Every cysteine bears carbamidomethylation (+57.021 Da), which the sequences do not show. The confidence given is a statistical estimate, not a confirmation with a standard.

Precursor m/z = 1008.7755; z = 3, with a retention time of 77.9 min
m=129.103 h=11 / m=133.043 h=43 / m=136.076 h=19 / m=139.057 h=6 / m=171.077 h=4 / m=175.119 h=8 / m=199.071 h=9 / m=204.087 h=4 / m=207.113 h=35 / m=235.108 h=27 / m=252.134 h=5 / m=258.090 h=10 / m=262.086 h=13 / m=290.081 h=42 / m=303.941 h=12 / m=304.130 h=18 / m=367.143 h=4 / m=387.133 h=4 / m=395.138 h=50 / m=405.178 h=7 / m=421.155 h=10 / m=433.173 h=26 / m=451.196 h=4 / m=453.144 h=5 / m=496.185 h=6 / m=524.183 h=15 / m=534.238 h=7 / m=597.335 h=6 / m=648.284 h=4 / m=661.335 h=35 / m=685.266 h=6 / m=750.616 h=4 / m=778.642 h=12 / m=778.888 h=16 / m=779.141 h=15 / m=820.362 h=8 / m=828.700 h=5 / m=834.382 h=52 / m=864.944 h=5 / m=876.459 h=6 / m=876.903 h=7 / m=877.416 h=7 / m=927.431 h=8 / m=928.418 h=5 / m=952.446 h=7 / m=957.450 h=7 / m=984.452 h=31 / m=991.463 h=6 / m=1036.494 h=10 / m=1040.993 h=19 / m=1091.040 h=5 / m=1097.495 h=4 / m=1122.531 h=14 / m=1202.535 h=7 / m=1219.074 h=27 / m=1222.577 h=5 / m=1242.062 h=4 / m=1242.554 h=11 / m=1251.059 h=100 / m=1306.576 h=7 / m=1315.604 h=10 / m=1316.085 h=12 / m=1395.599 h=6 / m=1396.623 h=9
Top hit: AYCEPCYINTLEQCSVCSKPIM(ox)ER
Probability correct: 0.99
Mods: oxidation on M22 | Calculated mass: 3023.2956 Da | Matched intensity: 69% | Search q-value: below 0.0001
Ions assigned: 175.119 y1, 451.196 y3, 661.335 y5, 876.459 y7, 1036.494 y8, 1222.577 y10, 820.362 y13^2+, 876.903 y14^2+, 927.431 y15^2+, 984.452 y16^2+, 1040.993 y17^2+, 1122.531 y18^2+, 1202.535 y19^2+, 1251.059 y20^2+, 1315.604 y21^2+, 1395.599 y22^2+, 235.108 b2, 395.138 b3, 524.183 b4, 597.335 y5-64, 1219.074 y20-64^2+, 1242.062 y20-18^2+, 1242.554 y20-17^2+, 1306.576 y21-18^2+, 207.113 a2, 367.143 a3, 496.185 a4, 258.090 int(PC), 262.086 int(CE-28), 290.081 int(CE), 387.133 int(CEP), 421.155 int(PCY), 453.144 int(YCE), 534.238 int(PCYI), 648.284 int(PCYIN), 133.043 imm. C(cam), 136.076 imm. Y

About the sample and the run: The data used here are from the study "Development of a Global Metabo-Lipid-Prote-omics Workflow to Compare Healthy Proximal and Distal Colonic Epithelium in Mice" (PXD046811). Sample species: Mus musculus. Experimental condition: genotype: wild type; health: healthy. Digestion protease: trypsin. Which instrument and fragmentation? Q Exactive HF-X and HCD.